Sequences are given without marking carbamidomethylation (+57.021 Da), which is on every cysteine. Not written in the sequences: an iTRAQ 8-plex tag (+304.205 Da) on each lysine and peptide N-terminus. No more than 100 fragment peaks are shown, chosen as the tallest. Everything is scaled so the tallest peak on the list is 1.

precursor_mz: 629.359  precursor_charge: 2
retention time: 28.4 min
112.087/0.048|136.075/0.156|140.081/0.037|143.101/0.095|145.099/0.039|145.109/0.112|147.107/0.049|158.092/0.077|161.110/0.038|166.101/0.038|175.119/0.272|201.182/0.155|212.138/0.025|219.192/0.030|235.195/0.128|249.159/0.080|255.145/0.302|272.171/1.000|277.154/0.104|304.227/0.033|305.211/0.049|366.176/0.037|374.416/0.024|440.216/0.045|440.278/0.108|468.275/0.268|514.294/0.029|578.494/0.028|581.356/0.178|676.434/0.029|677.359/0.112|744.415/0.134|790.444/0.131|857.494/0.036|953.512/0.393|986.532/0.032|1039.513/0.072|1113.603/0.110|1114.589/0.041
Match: YIYIEPR 0.99
Mods: only the fixed ones
Molecular formula: C53[13C]7H92N13[15N]O15
Bond coverage: 6 of 6
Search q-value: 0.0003
Protein match: Alpha-2-macroglobulin (Q6TAS2)
Residues the ladder does not order: none
Peak annotations: y2 = 272.171 | y2-NH3 = 255.145 | y1 = 175.119 | b1 = 468.275 | b2 = 581.356 | immonium Y = 136.075 | b3 = 744.415 | y6 = 790.444 | y5 = 677.359 | a1 = 440.278 | int(IY) = 277.154 | int(IY-CO) = 249.159 | y1-NH3 = 158.092 | whole tag = 305.211 | immonium R-NH3 = 112.087 | b4 = 857.494 | b5 = 986.532 | y4 = 514.294

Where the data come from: Digestion of the proteins employed trypsin. Instrument of acquisition: Q Exactive.